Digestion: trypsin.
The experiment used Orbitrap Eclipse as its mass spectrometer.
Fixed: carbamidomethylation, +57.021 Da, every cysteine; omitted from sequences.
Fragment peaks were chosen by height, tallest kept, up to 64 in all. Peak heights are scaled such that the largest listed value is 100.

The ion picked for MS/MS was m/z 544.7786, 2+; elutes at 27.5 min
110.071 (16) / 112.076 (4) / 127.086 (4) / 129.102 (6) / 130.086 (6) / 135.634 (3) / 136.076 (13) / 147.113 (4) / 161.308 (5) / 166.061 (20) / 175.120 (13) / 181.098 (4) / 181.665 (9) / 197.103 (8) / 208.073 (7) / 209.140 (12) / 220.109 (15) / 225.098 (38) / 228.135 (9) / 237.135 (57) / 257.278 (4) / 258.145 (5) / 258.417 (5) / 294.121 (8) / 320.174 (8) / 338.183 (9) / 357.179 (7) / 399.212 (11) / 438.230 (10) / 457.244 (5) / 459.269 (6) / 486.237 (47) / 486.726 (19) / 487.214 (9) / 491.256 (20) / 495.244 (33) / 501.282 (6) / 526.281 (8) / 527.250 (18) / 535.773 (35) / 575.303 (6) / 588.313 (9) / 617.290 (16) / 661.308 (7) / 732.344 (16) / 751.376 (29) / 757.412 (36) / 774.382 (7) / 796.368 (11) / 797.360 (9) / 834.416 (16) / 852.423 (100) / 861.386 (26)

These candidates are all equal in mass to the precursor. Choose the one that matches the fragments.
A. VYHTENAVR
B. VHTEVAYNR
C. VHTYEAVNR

(C)
Matched b and y ions by option: 4 for A, 6 for B and 8 for C.

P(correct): 0.99
Annotation:
mz,ion
110.07,immonium H
136.08,immonium Y
175.12,y1
209.14,a2
237.14,b2
320.17,b3-H2O
338.18,b3
459.27,y4
486.24,y8-H2O++
486.73,y8-NH3++
495.24,y8++
535.77,precursor-H2O++
588.31,y5
751.38,y6
834.42,y7-H2O
852.42,y7